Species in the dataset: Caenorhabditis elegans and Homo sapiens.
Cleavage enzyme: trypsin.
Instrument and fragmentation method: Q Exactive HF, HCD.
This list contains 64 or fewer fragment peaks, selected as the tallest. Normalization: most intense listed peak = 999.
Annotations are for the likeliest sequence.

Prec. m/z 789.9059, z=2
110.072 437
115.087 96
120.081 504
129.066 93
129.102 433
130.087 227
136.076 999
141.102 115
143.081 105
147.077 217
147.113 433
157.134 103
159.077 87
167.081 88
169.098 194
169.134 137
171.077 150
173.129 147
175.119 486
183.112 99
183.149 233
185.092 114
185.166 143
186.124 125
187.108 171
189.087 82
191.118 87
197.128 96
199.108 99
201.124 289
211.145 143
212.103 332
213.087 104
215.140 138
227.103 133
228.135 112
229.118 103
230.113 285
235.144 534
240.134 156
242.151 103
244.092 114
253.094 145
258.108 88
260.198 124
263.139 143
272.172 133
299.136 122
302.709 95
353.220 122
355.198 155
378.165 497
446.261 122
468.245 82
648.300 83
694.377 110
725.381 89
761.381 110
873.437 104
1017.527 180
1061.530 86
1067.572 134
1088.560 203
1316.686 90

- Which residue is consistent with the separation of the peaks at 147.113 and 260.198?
  That is a gap of 113.085, so it matches leucine or isoleucine (L/I) (residue mass 113.084).

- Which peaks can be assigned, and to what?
  y1-H2O	129.102
y1-NH3	130.087
imm Y	136.076
y1	147.113
a2	235.144
y2	260.198
b2	263.139
b3	378.165
y4	446.261
y9	1017.527
y10	1088.560
y12	1316.686

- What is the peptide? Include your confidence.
  YVDIATEQNVGELK, 99%

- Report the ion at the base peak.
  The peak at m/z 136.076 is imm Y: the immonium ion of tyrosine.

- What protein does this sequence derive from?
  Protein ced-11 (ced-11, P34641, Caenorhabditis elegans), residues 1207 to 1220 (other genes whose proteins hold it: 1).

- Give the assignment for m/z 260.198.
  For m/z 260.198, the assignment is y2: the last 2 residues (LK), charge 1+.

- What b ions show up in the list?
  b2 and b3.